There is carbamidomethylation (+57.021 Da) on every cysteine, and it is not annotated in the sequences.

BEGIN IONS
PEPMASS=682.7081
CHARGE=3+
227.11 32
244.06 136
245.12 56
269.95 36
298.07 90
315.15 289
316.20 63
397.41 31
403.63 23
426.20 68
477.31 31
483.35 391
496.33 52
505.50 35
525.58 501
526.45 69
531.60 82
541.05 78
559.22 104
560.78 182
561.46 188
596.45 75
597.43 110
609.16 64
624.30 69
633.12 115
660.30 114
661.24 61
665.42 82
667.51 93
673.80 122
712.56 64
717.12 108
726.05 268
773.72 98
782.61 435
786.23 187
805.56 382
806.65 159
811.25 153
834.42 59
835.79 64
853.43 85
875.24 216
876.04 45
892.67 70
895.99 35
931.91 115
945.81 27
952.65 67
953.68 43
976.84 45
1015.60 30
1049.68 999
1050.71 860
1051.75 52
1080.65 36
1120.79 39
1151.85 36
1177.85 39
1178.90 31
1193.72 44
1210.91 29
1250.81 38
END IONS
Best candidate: ER(+10)LSPSEVTAIADALGQLR(+10)
Reliability: 99%
Modifications: a heavy SILAC label on R2 and a heavy SILAC label on R19 | Formula: C74[13C]12H148N18[15N]8O30 | Protein's organism: Staphylococcus aureus | Precursor neutral mass: 2045.102 Da | Residues the ladder does not order: E1-S4, P5-T9
Fragment matches: y2 (298.07), y3 (426.20), y4 (483.35), b4 (496.33), b9^2 (505.50), b10^2 (541.05), y5 (596.45), b11^2 (597.43), b12^2 (633.12), y6 (667.51), b14-18^2 (717.12), b14^2 (726.05), b15-18^2 (773.72), y7 or b15^2 (782.61), b16^2 (811.25), y8 (853.43), b17^2 (875.24), b18^2 (931.91), b10 (1080.65), b11 (1193.72)

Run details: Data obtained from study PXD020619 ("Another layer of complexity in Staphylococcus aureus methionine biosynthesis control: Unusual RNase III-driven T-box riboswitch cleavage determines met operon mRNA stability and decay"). The sample was prepared from Staphylococcus aureus subsp. aureus str. Newman. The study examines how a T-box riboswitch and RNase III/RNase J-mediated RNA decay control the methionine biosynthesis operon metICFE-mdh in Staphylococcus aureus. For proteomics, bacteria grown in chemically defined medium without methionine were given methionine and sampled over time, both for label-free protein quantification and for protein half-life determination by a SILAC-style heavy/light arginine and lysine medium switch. Sample conditions: strain: Newman; material: cells; medium: chemically defined medium without methionine; treatment: methionine addition after methionine deprivation; dose: 10 mM methionine. Proteolysis: trypsin. The fragment scans are low resolution (about ±0.5 m/z).